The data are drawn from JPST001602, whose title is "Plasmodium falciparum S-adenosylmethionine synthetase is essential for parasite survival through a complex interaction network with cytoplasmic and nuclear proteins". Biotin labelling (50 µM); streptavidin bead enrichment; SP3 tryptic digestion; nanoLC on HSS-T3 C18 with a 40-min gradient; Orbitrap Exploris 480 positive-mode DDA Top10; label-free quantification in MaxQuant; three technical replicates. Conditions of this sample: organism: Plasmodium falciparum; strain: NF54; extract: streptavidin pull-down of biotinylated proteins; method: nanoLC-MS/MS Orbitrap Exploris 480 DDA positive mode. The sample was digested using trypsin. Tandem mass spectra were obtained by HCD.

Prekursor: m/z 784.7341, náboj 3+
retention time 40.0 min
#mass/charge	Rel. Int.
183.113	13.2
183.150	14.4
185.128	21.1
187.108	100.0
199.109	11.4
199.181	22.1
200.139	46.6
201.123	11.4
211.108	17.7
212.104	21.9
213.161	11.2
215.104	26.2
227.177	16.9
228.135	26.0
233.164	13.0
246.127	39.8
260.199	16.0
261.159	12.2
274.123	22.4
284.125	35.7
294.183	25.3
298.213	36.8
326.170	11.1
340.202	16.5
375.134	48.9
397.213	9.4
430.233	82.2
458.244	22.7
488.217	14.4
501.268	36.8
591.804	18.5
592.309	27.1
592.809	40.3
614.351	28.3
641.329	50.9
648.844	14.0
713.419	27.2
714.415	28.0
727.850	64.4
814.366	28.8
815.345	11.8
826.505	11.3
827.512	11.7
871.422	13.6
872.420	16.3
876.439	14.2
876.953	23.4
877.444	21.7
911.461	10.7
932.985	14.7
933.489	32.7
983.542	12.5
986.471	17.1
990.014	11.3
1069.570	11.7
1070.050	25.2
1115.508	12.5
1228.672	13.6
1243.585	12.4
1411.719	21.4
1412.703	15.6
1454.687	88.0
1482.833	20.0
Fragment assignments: y2 +FK = 294.183; y5 +PSY = 641.329; y7 +TE = 871.422; y9 +ED = 1115.508; y10 +K = 1243.585; y12 +PN = 1454.687; y12++ = 727.850; y15++ +ALL = 876.439; y16++ +L = 932.985; b2 +DV = 215.104; b3 +C[Carbamidomethyl] = 375.134; b4 +L = 488.217; a2 = 187.108; internal-LLA = 298.213; internal-C[Carbamidomethyl]LLA = 458.244; y16++ 13C = 933.489
Sequences that fit:
1. DVC[Carbamidomethyl]LLALLPNKEDTEPSYFK (high)
PTMs: carbamidomethylation on C3; Elemental formula: C106H166N24O34S; Precursor error: +3.6 ppm; Explained intensity: 37%